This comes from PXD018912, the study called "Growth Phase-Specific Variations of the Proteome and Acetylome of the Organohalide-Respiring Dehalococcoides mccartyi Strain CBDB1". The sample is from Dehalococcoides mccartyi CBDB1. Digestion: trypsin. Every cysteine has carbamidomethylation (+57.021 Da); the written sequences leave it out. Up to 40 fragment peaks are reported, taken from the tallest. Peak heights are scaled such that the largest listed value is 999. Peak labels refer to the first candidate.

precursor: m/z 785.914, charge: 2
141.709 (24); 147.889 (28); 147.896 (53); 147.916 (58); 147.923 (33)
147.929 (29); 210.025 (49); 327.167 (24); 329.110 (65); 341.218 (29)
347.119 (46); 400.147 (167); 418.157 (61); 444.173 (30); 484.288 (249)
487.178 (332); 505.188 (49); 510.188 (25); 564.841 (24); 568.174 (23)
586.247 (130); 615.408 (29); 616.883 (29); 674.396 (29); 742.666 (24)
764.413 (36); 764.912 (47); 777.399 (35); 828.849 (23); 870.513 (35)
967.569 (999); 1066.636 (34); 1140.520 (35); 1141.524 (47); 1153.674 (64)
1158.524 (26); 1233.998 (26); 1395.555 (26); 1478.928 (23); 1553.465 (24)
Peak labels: 674.40 is y6; 870.51 is y8; 967.57 is y9; 484.29 is y9++; 1066.64 is y10; 1153.67 is y11; 347.12 is b3; 418.16 is b4; 505.19 is b5; 329.11 is b3-H2O; 400.15 is b4-H2O; 487.18 is b5-H2O; 586.25 is b6-H2O; 777.40 is precursor-NH3++
Leading candidate: [+43.0058]-SESASVPPVAQTAKR, probability 40%